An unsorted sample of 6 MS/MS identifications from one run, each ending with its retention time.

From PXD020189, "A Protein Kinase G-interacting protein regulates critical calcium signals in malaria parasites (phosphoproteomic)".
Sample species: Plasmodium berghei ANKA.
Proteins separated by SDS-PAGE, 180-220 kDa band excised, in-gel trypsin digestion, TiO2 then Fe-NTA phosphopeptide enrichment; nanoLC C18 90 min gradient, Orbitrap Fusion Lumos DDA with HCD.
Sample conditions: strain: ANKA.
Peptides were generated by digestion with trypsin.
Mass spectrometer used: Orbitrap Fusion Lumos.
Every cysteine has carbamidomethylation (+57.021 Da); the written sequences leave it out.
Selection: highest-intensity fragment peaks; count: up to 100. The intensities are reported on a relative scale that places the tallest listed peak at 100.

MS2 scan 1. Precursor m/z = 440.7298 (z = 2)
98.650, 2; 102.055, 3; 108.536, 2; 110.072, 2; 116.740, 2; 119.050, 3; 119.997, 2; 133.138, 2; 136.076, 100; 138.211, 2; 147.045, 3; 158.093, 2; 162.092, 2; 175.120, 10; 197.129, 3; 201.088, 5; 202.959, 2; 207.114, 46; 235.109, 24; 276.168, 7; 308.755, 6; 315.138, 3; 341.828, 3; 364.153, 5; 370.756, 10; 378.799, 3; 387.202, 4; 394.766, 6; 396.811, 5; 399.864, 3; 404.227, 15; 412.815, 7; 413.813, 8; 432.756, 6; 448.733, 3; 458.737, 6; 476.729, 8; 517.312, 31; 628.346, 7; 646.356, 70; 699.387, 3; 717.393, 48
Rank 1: YAEIQTR [very high, 99%]
Annotated peaks: 175.120 -> y1 | 276.168 -> y2 | 404.227 -> y3 | 517.312 -> y4 | 646.356 -> y5 | 717.393 -> y6 | 235.109 -> b2 | 364.153 -> b3 | 158.093 -> y1-NH3 | 387.202 -> y3-NH3 | 628.346 -> y5-H2O | 699.387 -> y6-H2O | 207.114 -> a2 | 201.088 -> internal AE | 102.055 -> immonium E | 136.076 -> immonium Y
tR = 29.2 min

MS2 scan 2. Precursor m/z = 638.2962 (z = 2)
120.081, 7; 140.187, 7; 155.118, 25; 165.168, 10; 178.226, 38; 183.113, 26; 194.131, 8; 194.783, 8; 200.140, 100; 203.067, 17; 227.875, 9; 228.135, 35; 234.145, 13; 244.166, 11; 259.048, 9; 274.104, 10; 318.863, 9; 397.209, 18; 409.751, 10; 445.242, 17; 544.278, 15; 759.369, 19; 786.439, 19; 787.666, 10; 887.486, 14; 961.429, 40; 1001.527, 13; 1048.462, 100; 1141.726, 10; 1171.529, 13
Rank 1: NLSSDSQFYSK [very high, 99%]
Annotated peaks: 234.145 -> y2 | 397.209 -> y3 | 544.278 -> y4 | 759.369 -> y6 | 961.429 -> y8 | 1048.462 -> y9 | 228.135 -> b2 | 200.140 -> a2 | 203.067 -> internal SD | 120.081 -> immonium F
tR = 39.7 min

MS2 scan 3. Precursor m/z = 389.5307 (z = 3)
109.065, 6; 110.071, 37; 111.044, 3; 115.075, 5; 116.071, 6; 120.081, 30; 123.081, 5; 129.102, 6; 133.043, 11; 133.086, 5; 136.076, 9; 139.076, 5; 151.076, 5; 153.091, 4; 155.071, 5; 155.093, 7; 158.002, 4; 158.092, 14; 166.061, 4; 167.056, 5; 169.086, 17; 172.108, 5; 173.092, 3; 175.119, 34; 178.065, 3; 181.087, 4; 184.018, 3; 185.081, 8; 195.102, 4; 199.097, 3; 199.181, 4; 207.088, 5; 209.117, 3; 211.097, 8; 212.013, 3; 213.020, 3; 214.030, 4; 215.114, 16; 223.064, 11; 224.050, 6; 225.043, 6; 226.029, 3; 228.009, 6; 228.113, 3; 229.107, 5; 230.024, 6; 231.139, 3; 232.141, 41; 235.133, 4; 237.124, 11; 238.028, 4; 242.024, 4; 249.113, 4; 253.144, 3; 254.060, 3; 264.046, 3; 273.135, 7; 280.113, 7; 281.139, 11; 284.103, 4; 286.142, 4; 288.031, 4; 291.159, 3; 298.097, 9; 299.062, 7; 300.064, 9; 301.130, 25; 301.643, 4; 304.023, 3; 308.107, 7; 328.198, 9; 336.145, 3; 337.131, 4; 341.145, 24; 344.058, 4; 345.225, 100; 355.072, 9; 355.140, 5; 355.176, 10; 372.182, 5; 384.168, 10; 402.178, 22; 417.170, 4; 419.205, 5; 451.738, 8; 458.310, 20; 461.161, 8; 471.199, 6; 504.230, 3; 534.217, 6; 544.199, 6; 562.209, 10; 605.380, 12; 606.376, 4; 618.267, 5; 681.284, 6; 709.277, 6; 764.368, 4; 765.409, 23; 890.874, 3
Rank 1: TYHCFLLGR [very high, 99%]
Annotated peaks: 175.119 -> y1 | 232.141 -> y2 | 345.225 -> y3 | 458.310 -> y4 | 605.380 -> y5 | 765.409 -> y6 | 451.738 -> y7++ | 402.178 -> b3 | 562.209 -> b4 | 709.277 -> b5 | 355.140 -> b5++ | 158.092 -> y1-NH3 | 215.114 -> y2-NH3 | 328.198 -> y3-NH3 | 384.168 -> b3-H2O | 544.199 -> b4-H2O | 237.124 -> a2 | 534.217 -> a4 | 681.284 -> a5 | 273.135 -> internal YH-CO | 280.113 -> internal CF-CO | 298.097 -> internal HC | 301.130 -> internal YH | 308.107 -> internal CF | 461.161 -> internal YHC | 110.071 -> immonium H | 120.081 -> immonium F | 133.043 -> immonium C(cam) | 136.076 -> immonium Y
tR = 49.0 min

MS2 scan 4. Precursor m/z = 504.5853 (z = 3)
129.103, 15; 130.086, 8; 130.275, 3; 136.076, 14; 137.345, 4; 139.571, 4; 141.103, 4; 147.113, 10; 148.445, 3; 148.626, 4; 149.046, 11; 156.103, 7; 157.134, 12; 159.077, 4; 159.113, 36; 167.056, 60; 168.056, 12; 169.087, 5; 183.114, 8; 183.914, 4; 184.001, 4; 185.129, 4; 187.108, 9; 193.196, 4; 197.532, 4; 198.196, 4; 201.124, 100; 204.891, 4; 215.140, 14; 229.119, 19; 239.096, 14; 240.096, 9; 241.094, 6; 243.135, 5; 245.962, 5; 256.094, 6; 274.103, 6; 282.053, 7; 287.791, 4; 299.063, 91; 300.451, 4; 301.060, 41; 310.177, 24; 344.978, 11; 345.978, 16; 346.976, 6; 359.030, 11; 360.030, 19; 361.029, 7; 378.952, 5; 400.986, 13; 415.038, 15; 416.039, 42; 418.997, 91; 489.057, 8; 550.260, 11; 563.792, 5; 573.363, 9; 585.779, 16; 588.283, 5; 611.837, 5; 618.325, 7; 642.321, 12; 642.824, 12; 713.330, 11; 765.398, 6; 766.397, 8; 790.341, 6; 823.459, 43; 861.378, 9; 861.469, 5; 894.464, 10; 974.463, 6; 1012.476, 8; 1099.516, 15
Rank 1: DILASDALCKDYK [very high, 99%]
Annotated peaks: 147.113 -> y1 | 310.177 -> y2 | 713.330 -> y5 | 1012.476 -> y8 | 1099.516 -> y9 | 550.260 -> y9++ | 585.779 -> y10++ | 642.321 -> y11++ | 229.119 -> b2 | 129.103 -> y1-H2O | 130.086 -> y1-NH3 | 201.124 -> a2 | 256.094 -> internal ASD-H2O | 274.103 -> internal ASD | 136.076 -> immonium Y | 642.824 -> y11++ iso1
tR = 49.8 min

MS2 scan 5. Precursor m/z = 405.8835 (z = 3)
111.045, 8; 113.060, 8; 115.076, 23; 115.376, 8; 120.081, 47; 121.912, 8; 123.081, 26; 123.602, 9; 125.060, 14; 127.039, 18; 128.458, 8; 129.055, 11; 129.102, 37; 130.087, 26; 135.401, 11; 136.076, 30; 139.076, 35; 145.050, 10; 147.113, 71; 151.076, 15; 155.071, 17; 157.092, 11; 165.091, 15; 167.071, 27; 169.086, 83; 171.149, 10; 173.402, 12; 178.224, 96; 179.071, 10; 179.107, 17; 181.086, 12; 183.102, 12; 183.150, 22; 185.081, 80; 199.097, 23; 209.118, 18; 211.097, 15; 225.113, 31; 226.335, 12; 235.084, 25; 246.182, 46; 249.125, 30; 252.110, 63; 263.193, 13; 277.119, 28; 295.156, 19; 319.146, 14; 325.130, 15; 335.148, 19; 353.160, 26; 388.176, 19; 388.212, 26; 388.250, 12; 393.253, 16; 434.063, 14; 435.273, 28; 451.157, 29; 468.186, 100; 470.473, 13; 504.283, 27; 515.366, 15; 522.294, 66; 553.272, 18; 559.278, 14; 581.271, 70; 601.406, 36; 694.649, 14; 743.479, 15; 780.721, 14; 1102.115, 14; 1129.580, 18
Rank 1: NHTDLIEFVK [very high, 99%]
Annotated peaks: 147.113 -> y1 | 246.182 -> y2 | 393.253 -> y3 | 522.294 -> y4 | 252.110 -> b2 | 353.160 -> b3 | 468.186 -> b4 | 581.271 -> b5 | 129.102 -> y1-H2O | 130.087 -> y1-NH3 | 504.283 -> y4-H2O | 235.084 -> b2-NH3 | 335.148 -> b3-H2O | 451.157 -> b4-NH3 | 553.272 -> a5 | 120.081 -> immonium F
tR = 52.0 min

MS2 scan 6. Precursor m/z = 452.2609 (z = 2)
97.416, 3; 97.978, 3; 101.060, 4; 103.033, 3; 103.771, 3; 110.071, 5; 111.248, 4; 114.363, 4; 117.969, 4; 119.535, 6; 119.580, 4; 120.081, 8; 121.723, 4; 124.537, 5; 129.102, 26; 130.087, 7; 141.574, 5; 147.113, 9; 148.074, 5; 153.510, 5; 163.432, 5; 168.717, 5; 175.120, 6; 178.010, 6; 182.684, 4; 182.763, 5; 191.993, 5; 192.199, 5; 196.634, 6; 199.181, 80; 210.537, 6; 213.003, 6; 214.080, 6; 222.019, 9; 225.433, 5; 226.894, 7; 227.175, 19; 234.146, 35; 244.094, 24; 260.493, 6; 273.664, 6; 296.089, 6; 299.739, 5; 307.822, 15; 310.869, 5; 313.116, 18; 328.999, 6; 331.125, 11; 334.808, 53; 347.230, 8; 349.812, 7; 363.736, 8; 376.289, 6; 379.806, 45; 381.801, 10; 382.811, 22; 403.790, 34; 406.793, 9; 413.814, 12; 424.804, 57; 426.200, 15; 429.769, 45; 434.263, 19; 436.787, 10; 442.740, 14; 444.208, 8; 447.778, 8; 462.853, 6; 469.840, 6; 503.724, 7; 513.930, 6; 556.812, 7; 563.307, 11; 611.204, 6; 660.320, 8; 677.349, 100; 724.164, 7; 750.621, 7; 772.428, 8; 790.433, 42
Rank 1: IINESISK [very high, 99%]
Annotated peaks: 147.113 -> y1 | 234.146 -> y2 | 347.230 -> y3 | 434.263 -> y4 | 563.307 -> y5 | 677.349 -> y6 | 790.433 -> y7 | 227.175 -> b2 | 129.102 -> y1-H2O | 130.087 -> y1-NH3 | 660.320 -> y6-NH3 | 772.428 -> y7-H2O | 199.181 -> a2 | 313.116 -> internal NES-H2O | 331.125 -> internal NES | 444.208 -> internal INES
tR = 32.9 min